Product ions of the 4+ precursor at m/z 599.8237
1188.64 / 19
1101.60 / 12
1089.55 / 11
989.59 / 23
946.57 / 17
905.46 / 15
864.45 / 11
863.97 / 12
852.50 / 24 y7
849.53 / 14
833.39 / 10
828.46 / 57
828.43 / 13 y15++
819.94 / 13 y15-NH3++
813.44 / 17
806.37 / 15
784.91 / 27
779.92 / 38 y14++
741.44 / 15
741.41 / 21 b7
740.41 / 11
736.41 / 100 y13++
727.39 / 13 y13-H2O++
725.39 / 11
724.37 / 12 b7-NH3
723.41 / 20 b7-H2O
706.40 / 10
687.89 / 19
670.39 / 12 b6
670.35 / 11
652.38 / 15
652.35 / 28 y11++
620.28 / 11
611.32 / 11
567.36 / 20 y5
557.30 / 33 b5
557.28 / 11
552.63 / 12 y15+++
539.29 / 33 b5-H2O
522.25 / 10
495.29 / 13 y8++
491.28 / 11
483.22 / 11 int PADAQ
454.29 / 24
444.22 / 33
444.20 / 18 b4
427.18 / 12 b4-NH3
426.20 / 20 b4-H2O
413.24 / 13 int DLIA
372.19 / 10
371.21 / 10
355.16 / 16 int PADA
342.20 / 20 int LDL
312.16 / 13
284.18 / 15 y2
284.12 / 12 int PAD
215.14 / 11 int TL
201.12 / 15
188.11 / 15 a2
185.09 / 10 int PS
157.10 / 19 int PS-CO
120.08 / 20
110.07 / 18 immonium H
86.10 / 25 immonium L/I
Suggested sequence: NTLDLIAPSPADAQHWVLGLHK
Confidence: very strong
Alternatives: none
Calculated mass: 2395.2648 Da | Error: +0.4 ppm | Intensity explained: 55% | Cleavages seen: 11 of 21 | From protein: 1-phosphatidylinositol 4,5-bisphosphate phosphodiesterase delta-1 (PLCD1, P51178) | Residues whose order the peaks leave open: N1-D4, P10-A11, D12-Q14, W16-V17, L18-L20, H21-K22

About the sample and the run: The analysed material came from Homo sapiens. Proteolytic enzyme: trypsin. Mass spectrometer used: TripleTOF 5600.